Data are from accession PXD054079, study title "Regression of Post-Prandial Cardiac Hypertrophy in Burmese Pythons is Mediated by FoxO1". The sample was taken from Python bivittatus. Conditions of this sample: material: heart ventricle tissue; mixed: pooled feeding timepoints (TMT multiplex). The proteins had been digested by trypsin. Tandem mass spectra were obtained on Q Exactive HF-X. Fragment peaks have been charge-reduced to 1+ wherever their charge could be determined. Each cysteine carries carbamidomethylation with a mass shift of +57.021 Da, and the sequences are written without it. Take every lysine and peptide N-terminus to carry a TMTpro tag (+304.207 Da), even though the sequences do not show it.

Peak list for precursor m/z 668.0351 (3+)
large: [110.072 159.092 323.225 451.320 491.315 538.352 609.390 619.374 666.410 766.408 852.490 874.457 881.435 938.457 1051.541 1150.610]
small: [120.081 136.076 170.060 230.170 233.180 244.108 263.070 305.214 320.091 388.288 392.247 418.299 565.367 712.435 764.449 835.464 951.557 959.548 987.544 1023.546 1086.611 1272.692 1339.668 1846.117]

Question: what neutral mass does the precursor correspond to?
Result 2001.083 Da; calc: (m/z − 1.00728) × 3.

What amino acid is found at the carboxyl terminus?
That is lysine (K).

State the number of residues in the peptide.
13 residues in total.

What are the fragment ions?
imm. W = 159.092, int(WG) = 244.108, int(M(+15.99)D) = 263.070, cleaved tag = 305.214, int(M(+15.99)DG) = 320.091, b1 = 392.247, y1 = 451.320, b2 = 491.315, y2 = 538.352, y3 = 609.390, b3 = 619.374, y4 = 666.410, b4 = 766.408, y5-NH3 = 835.464, y5 = 852.490, b6-CH4SO = 874.457, b5 = 881.435, b6 = 938.457, y6 = 951.557, b7-CH4SO = 987.544, a7 = 1023.546, b7 = 1051.541, b8-CH4SO = 1086.611, b8 = 1150.610, b9-CH4SO = 1272.692

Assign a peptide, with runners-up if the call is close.
SVQM(+15.99)DGLVWGASK
Conf.: very strong, 99%

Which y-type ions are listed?
y1, y2, y3, y4, y5 and y6.